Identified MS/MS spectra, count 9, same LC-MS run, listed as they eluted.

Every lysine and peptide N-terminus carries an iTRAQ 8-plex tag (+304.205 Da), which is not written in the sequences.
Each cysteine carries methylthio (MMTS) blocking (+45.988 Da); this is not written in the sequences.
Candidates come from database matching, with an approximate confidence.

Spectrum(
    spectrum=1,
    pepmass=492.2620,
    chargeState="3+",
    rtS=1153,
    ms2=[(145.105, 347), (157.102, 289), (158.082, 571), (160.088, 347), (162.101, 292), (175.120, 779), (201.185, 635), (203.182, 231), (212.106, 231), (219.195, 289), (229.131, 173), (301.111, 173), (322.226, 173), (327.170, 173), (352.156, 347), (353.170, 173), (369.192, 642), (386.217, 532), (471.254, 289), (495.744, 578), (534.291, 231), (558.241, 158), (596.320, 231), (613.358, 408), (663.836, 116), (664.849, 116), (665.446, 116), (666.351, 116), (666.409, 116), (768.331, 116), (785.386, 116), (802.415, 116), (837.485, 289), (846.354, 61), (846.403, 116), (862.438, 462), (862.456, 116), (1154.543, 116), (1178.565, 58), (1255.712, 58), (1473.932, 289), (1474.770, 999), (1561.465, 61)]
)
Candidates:
  NDRGDQVPNR | 99%
PTMs: only the fixed ones
Elemental formula: C52[13C]7H99N22[15N]O21
Taxon: Homo sapiens
What each peak is: parent (1474.77) | y1 (175.12) | y3-NH3 (369.19) | b6++ (495.74) | y3 (386.22) | b5 (862.44) | y5 (613.36) | y8++ (471.25) | b2 (534.29) | y5-NH3 (596.32) | y7 (785.39)

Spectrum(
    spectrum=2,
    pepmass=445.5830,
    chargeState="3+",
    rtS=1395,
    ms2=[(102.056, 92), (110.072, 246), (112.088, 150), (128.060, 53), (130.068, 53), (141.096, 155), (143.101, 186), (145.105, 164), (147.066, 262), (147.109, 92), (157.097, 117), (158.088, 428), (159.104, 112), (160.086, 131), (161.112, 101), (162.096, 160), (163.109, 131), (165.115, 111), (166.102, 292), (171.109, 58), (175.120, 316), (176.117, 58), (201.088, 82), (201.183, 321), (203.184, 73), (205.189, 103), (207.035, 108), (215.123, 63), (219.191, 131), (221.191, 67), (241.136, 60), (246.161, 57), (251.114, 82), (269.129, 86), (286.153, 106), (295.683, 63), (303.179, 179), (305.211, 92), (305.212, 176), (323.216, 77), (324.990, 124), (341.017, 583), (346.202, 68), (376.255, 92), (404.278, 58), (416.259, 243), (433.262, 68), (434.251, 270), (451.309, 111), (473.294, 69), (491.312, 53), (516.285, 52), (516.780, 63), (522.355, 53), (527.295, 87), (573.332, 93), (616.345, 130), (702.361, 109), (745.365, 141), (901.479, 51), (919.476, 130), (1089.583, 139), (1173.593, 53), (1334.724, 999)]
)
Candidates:
  EREAELGAR | 99%
PTMs: only the fixed ones
Elemental formula: C48[13C]7H95N18[15N]O19
What each peak is: parent (1334.72) | y1 (175.12) | b1 (434.25) | y4 (416.26) | y3 (303.18) | cleaved tag (305.21) | imm R-NH3 (112.09) | b7 (1089.58) | b5 (919.48) | y6 (616.35) | b3-NH3 (702.36) | y3-NH3 (286.15) | b2-NH3 (573.33) | imm E (102.06) | y5-H2O (527.30) | b2++ (295.68) | b6++ (516.78) | y8 (901.48)

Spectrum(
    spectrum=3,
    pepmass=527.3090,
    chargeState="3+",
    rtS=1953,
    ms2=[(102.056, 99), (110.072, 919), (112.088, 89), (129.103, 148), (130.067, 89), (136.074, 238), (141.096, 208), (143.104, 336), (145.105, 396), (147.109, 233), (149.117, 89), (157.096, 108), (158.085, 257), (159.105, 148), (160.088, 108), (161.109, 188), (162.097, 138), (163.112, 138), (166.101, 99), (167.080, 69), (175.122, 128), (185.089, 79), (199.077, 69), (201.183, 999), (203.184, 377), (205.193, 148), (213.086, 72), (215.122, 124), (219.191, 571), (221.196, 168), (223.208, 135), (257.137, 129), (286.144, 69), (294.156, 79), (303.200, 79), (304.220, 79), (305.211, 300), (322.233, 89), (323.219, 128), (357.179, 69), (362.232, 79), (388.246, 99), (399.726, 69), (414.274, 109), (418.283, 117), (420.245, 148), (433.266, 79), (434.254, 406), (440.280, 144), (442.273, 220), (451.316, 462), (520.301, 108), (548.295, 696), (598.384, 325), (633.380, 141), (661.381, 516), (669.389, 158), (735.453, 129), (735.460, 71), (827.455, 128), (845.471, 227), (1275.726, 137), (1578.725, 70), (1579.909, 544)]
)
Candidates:
  ENLPSHFK | 99%
PTMs: only the fixed ones
Elemental formula: C58[13C]14H114N18[15N]2O19
Taxon: Homo sapiens
What each peak is: imm H (110.07) | b2 (548.30) | parent (1579.91) | b3 (661.38) | y1 (451.32) | b1 (434.25) | y2 (598.38) | cleaved tag (305.21) | b5 (845.47) | a3 (633.38) | y3 (735.45) | b5-H2O (827.46) | a2 (520.30) | imm E (102.06)

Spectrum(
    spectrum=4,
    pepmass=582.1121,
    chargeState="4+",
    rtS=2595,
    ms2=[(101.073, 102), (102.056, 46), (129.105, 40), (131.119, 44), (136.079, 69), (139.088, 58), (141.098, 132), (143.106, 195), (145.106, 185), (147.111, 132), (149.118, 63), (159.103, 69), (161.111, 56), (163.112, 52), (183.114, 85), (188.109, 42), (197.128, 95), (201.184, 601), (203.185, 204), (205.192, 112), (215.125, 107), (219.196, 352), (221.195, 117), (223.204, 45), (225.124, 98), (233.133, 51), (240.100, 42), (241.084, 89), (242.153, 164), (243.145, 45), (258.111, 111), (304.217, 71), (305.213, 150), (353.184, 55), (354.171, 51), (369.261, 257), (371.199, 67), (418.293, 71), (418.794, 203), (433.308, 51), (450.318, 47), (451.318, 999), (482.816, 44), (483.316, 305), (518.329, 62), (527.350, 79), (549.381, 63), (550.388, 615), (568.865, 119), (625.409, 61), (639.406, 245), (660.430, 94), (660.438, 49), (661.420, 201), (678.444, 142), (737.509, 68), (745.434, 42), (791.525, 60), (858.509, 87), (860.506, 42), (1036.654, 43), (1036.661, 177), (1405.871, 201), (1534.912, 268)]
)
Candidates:
  KVEAQLQELQVK | 99%
PTMs: only the fixed ones
Elemental formula: C83[13C]21H181N26[15N]3O29
Taxon: Homo sapiens
What each peak is: y1 (451.32) | y2 (550.39) | b3++ (483.32) | b8 (1534.91) | b1++ (369.26) | b6++ (639.41) | b2++ (418.79) | y3-NH3 (661.42) | b7 (1405.87) | b4 (1036.66) | cleaved tag (305.21) | y3 (678.44) | int QE (258.11) | b1 (737.51) | y4 (791.53) | y1-H2O (433.31) | y3-H2O (660.44) | imm E (102.06) | int QE-H2O (240.10) | y10++ (745.43)

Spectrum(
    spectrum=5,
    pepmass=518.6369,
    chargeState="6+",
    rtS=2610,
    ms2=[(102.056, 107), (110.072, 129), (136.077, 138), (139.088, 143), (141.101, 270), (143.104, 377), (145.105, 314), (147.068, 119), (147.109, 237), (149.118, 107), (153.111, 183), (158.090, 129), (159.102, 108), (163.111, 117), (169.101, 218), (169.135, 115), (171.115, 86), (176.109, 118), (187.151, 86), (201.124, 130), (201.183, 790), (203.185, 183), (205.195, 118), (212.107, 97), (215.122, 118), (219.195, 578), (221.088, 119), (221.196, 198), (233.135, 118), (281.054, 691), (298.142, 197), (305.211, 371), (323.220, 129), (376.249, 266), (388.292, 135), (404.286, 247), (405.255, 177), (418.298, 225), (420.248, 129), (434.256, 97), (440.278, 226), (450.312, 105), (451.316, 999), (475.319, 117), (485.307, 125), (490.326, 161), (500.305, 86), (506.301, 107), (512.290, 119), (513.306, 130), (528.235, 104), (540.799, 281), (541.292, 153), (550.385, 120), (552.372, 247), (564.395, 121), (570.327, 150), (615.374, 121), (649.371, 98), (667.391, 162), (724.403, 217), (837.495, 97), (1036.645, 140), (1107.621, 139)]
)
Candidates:
  AHGPGLEGGLVGKPAEFTIDTK | 90%
PTMs: only the fixed ones
Elemental formula: C119[13C]21H228N35[15N]3O40
Taxon: Homo sapiens
What each peak is: y1 (451.32) | cleaved tag (305.21) | b9++ (540.80) | b1 (376.25) | y2 (552.37) | b5 (724.40) | int PAE (298.14) | b4 (667.39) | b3 (570.33) | b2 (513.31) | imm H (110.07) | a2 (485.31) | b8++ (512.29) | imm E (102.06) | b4-H2O (649.37) | b6 (837.50)

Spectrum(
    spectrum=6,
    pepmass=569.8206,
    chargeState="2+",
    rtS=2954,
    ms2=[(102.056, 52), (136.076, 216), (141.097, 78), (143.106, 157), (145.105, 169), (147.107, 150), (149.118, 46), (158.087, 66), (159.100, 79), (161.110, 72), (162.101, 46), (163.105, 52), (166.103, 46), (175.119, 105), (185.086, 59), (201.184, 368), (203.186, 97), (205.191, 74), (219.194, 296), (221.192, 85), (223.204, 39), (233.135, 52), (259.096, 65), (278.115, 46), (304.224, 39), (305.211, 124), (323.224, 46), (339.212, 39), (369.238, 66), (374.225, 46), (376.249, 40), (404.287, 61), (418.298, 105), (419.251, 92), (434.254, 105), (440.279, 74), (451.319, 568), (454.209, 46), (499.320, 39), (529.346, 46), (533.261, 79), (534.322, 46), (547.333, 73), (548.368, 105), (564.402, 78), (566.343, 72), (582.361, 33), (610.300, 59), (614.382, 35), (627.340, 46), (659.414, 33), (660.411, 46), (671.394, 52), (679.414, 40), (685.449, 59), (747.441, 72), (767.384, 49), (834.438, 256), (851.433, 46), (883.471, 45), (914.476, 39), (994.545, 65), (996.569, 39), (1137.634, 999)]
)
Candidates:
  CGVLGALR | 90%
PTMs: only the fixed ones
Elemental formula: C41[13C]7H87N14[15N]O12S2
Taxon: Homo sapiens
What each peak is: cleaved tag (305.21) | y1 (175.12) | b3 (610.30) | b1 (454.21) | y5 (529.35)

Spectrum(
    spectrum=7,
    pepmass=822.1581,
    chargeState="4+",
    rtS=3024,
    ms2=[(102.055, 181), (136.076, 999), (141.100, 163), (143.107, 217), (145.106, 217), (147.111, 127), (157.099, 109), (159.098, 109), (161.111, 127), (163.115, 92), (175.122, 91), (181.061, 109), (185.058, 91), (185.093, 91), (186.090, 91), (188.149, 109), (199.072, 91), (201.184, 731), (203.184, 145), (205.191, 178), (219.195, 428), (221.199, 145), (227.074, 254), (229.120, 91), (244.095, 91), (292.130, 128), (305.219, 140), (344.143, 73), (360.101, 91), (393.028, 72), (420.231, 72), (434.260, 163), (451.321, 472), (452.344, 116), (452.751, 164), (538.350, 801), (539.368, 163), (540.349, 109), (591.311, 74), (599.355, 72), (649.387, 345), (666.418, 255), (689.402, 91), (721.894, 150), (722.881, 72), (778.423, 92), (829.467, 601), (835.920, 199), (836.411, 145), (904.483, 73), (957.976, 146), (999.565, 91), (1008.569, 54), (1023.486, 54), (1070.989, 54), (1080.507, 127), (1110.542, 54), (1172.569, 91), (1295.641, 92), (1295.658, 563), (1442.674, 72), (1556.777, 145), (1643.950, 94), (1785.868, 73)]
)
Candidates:
  EAQRDYLDFLDDEEDQGIYQSK | 90%
PTMs: only the fixed ones
Elemental formula: C129[13C]14H217N35[15N]2O51
Taxon: Homo sapiens
What each peak is: imm Y (136.08) | y2 (538.35) | y4 (829.47) | b8 (1295.66) | y1 (451.32) | y3-NH3 (649.39) | y3 (666.42) | b11++ (835.92) | imm E (102.06) | b5++ (452.75) | b1 (434.26) | int YQ (292.13) | int LD (229.12) | int DQ (244.10) | y6 (999.57) | b5 (904.48) | b12 (1785.87) | b15-H2O++ (1070.99)

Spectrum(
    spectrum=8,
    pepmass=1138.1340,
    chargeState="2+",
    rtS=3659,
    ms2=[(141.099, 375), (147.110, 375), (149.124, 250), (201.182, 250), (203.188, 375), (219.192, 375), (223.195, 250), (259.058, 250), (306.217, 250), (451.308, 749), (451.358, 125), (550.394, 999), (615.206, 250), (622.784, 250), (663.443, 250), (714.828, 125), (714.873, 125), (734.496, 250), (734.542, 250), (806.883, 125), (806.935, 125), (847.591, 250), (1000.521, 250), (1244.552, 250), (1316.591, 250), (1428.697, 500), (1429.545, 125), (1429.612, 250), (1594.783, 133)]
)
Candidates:
  SETSGSFEDALLAIVK | 90%
PTMs: only the fixed ones
Elemental formula: C87[13C]14H167N23[15N]2O33
Taxon: Homo sapiens
What each peak is: y2 (550.39) | b11 (1428.70) | y4 (734.50) | y5 (847.59) | b9 (1244.55) | b13-H2O (1594.78)

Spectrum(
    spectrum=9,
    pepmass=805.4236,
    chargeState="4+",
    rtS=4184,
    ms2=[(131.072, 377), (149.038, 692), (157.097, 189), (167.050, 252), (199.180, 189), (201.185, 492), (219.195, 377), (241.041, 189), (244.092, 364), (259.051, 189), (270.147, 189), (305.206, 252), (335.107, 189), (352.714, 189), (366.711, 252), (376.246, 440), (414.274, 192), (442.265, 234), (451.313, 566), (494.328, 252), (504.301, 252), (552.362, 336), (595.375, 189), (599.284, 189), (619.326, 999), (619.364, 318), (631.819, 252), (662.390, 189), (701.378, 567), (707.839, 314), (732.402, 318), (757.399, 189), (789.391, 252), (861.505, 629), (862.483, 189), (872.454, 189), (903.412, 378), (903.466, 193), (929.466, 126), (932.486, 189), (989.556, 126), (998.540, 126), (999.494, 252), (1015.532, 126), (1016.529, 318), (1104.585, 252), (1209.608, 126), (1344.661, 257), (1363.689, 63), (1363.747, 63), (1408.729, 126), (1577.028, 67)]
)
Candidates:
  AQDIEAGDGTTSVVIIAGSLLDSCTK | 90%
PTMs: only the fixed ones
Elemental formula: C122[13C]14H232N34[15N]2O48S2
Taxon: Homo sapiens
What each peak is: b3 (619.33) | y1 (451.31) | b1 (376.25) | y5 (903.41) | int AGD (244.09) | y2 (552.36) | b4 (732.40) | y10 (1344.66) | b2 (504.30) | b6 (932.49)

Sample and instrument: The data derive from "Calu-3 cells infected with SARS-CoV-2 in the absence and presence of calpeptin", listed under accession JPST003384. The biological material was derived from Homo sapiens. The sample: strain: Calu-3; material: cells. Proteins were digested with trypsin. Acquisition was done on TripleTOF 5600.